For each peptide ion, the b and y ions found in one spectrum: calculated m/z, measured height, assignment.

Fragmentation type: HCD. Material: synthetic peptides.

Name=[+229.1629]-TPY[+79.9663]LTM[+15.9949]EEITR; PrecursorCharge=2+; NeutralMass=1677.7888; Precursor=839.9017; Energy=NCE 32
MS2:
175.119 | 16.0 y1+
276.167 | 6.0 y2+
331.218 | 100.0 b1+
389.251 | 11.0 y3+
518.293 | 13.0 y4+
647.336 | 4.0 y5+
671.300 | 1.0 b3+
674.796 | 12.0 y10++
784.384 | 3.0 b4+
794.371 | 2.0 y6+
885.432 | 3.0 b5+
895.419 | 2.0 y7+
1008.503 | 1.0 y8+
1161.510 | 1.0 b7+
1290.553 | 2.0 b8+
1348.585 | 21.0 y10+
1403.637 | 1.0 b9+
1504.684 | 1.0 b10+
END

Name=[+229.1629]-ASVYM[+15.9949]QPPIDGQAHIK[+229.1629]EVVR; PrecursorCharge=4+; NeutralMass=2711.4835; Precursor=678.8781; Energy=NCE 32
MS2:
175.119 | 6.0 y1+
274.187 | 1.0 y2+
301.207 | 1.0 b1+
373.256 | 2.0 y3+
388.239 | 6.0 b2+
455.944 | 2.0 y10+++
486.824 | 1.0 y6++
487.308 | 36.0 b3+
555.353 | 3.0 y7++
564.332 | 18.0 y13+++
590.872 | 3.0 y8++
596.682 | 95.0 y14+++
650.371 | 75.0 b4+
654.901 | 1.0 y9++
683.412 | 34.0 y10++
740.925 | 22.0 y11++
797.406 | 25.0 b5+
845.994 | 75.0 y13++
894.520 | 100.0 y14++
925.465 | 25.0 b6+
927.474 | 5.0 b15++
958.549 | 2.0 y15++
972.640 | 2.0 y6+
1109.699 | 2.0 y7+
1365.816 | 1.0 y10+
END

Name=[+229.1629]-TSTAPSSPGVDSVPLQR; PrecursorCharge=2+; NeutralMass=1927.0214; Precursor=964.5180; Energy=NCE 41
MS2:
175.119 | 47.0 y1+
303.178 | 9.0 y2+
331.218 | 34.0 b1+
416.262 | 3.0 y3+
418.250 | 42.0 b2+
457.259 | 3.0 y8++
513.314 | 54.0 y4+
519.298 | 72.0 b3+
590.335 | 57.0 b4+
612.383 | 9.0 y5+
687.387 | 3.0 b5+
699.415 | 100.0 y6+
774.419 | 13.0 b6+
799.413 | 1.0 y16++
814.442 | 7.0 y7+
861.452 | 19.0 b7+
913.510 | 2.0 y8+
970.532 | 3.0 y9+
1015.526 | 5.0 b9+
1067.584 | 17.0 y10+
1114.594 | 1.0 b10+
1154.616 | 4.0 y11+
1229.621 | 5.0 b11+
1241.648 | 4.0 y12+
1316.653 | 2.0 b12+
1338.701 | 18.0 y13+
1409.738 | 4.0 y14+
1510.786 | 2.0 y15+
1597.818 | 3.0 y16+
END

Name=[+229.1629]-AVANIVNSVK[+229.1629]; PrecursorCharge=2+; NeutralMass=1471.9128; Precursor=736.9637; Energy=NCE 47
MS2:
301.207 | 100.0 b1+
376.276 | 45.0 y1+
400.276 | 58.0 b2+
471.313 | 48.0 b3+
475.344 | 10.0 y2+
562.376 | 12.0 y3+
585.356 | 88.0 b4+
676.419 | 14.0 y4+
698.440 | 23.0 b5+
775.488 | 8.0 y5+
797.508 | 8.0 b6+
888.572 | 2.0 y6+
911.551 | 4.0 b7+
998.583 | 1.0 b8+
END

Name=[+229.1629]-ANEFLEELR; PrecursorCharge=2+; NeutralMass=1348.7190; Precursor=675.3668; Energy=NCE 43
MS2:
175.119 | 87.0 y1+
288.203 | 100.0 y2+
301.207 | 23.0 b1+
415.250 | 20.0 b2+
417.246 | 23.0 y3+
544.293 | 73.0 b3+
546.288 | 5.0 y4+
659.372 | 7.0 y5+
691.361 | 65.0 b4+
804.445 | 32.0 b5+
806.441 | 16.0 y6+
933.488 | 29.0 b6+
935.483 | 5.0 y7+
1049.526 | 8.0 y8+
1062.531 | 12.0 b7+
END

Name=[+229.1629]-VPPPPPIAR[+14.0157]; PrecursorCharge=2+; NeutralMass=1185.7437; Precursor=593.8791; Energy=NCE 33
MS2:
189.135 | 6.0 y1+
284.184 | 2.0 y5++
329.239 | 100.0 b1+
332.711 | 8.0 y6++
381.237 | 8.0 y7++
426.291 | 3.0 b2+
429.763 | 10.0 y8++
470.309 | 1.0 y4+
567.361 | 3.0 y5+
664.414 | 8.0 y6+
761.467 | 4.0 y7+
858.520 | 33.0 y8+
END

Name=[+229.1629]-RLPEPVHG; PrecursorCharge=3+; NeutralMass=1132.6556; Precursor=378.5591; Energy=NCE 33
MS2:
193.639 | 6.0 b1++
213.098 | 26.0 y2+
250.181 | 2.0 b2++
298.708 | 4.0 b3++
312.167 | 1.0 y3+
363.229 | 38.0 b4++
386.271 | 1.0 b1+
409.219 | 5.0 y4+
411.755 | 100.0 b5++
461.290 | 68.0 b6++
725.451 | 4.0 b4+
END

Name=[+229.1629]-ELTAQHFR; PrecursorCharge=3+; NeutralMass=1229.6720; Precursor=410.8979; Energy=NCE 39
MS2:
175.119 | 39.0 y1+
230.127 | 9.0 y3++
322.187 | 31.0 y2+
359.213 | 100.0 b1+
459.246 | 19.0 y3+
472.297 | 45.0 b2+
573.345 | 24.0 b3+
587.305 | 6.0 y4+
644.382 | 5.0 b4+
658.342 | 5.0 y5+
759.390 | 1.0 y6+
END

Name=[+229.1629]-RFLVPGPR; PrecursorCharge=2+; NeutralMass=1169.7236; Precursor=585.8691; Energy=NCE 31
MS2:
175.119 | 58.0 y1+
272.172 | 10.0 y2+
329.193 | 4.0 y3+
373.250 | 9.0 b4++
386.271 | 56.0 b1+
421.776 | 9.0 b5++
426.246 | 48.0 y4+
450.287 | 10.0 b6++
525.314 | 11.0 y5+
533.340 | 14.0 b2+
638.398 | 19.0 y6+
646.424 | 12.0 b3+
745.492 | 75.0 b4+
785.467 | 100.0 y7+
899.566 | 21.0 b6+
996.619 | 38.0 b7+
END

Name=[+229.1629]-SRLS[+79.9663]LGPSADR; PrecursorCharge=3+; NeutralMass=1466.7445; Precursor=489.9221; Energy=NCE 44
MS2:
175.119 | 100.0 y1+
181.095 | 2.0 y3++
237.155 | 63.0 b2++
290.146 | 4.0 y2+
293.697 | 3.0 b3++
317.202 | 9.0 b1+
361.183 | 8.0 y3+
448.215 | 28.0 y4+
473.303 | 7.0 b2+
545.268 | 25.0 y5+
586.387 | 3.0 b3+
602.289 | 36.0 y6+
715.373 | 9.0 y7+
END

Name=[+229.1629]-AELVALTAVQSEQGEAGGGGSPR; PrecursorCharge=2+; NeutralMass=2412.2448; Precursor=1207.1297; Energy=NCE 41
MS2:
175.119 | 7.0 y1+
272.172 | 11.0 y2+
301.207 | 29.0 b1+
359.204 | 2.0 y3+
416.225 | 3.0 y4+
430.250 | 100.0 b2+
473.247 | 2.0 y5+
530.268 | 3.0 y6+
543.334 | 68.0 b3+
587.290 | 5.0 y7+
642.402 | 46.0 b4+
658.327 | 14.0 y8+
713.440 | 34.0 b5+
787.369 | 2.0 y9+
826.524 | 10.0 b6+
844.391 | 4.0 y10+
927.571 | 4.0 b7+
972.449 | 5.0 y11+
998.608 | 1.0 b8+
1097.677 | 1.0 b9+
1101.492 | 1.0 y12+
1188.524 | 2.0 y13+
1316.583 | 1.0 y14+
1415.651 | 1.0 y15+
1486.688 | 2.0 y16+
1587.736 | 2.0 y17+
END

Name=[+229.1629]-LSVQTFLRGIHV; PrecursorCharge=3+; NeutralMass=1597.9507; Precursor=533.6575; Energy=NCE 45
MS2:
118.086 | 7.0 y1+
255.145 | 43.0 y2+
343.254 | 40.0 b1+
368.229 | 2.0 y3+
421.256 | 1.0 y7++
425.251 | 5.0 y4+
430.286 | 100.0 b2+
529.355 | 46.0 b3+
581.352 | 4.0 y5+
587.861 | 60.0 b8++
616.372 | 68.0 b9++
657.413 | 27.0 b4+
672.914 | 5.0 b10++
694.436 | 8.0 y6+
741.443 | 5.0 b11++
758.461 | 15.0 b5+
841.504 | 6.0 y7+
905.529 | 10.0 b6+
942.552 | 10.0 y8+
1018.613 | 6.0 b7+
1070.611 | 5.0 y9+
1231.736 | 1.0 b9+
END